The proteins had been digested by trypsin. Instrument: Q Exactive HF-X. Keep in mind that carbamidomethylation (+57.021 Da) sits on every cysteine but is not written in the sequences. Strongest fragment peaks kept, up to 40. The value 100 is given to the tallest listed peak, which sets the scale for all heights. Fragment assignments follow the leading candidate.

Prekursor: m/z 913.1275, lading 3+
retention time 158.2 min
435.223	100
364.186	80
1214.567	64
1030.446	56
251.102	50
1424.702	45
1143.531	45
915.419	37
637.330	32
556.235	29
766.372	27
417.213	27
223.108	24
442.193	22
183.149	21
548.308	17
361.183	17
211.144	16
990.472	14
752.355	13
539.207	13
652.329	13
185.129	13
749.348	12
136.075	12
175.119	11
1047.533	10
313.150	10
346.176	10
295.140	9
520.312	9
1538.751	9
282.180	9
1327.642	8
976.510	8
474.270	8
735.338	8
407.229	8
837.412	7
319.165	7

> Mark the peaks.
y_1+ +R at 175.119; y_3+ +GE at 361.183; y_4+ +I at 474.270; y_5+ +Y at 637.330; y_5++ at 319.165; y_6+ +D at 752.355; y_7+ +Y at 915.419; y_8+ +D at 1030.446; y_9+ +I at 1143.531; y_10+ +A at 1214.567; y_11+ +I at 1327.642; y_12+ +P at 1424.702; y_13+ +N at 1538.751; y_17++ at 990.472; b_2+ +SY at 251.102; b_3+ +I at 364.186; b_4+ +A at 435.223; b_5+ +I at 548.308; b_3-H2O+ at 346.176; b_4-H2O+ at 417.213; a_2+ at 223.108; a_4+ at 407.229; a_5+ at 520.312; internal IP-CO at 183.149; internal IA at 185.129; internal IP at 211.144; internal AIP at 282.180; internal PSQ-H2O at 295.140; internal PSQ at 313.150; internal PSQE at 442.193; internal PSQEN at 556.235; internal PLPSQE at 652.329; immonium Y at 136.075

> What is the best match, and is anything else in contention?
1. SYIAIPLPSQENPIAIDYDYIGER (99%)

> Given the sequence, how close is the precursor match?
Compared with the calculated m/z (913.1288), the error amounts to -1.5 ppm.

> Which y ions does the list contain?
y1, y3, y4, y5, y6, y7, y8, y9, y10, y11, y12, y13 and y17.

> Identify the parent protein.
SRCR domain-containing protein (DPMN_149340, A0A9D4FFS3, Dreissena polymorpha), residues 1933 to 1956; number of other genes with the same peptide: 1.

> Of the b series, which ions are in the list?
b2, b3, b4 and b5.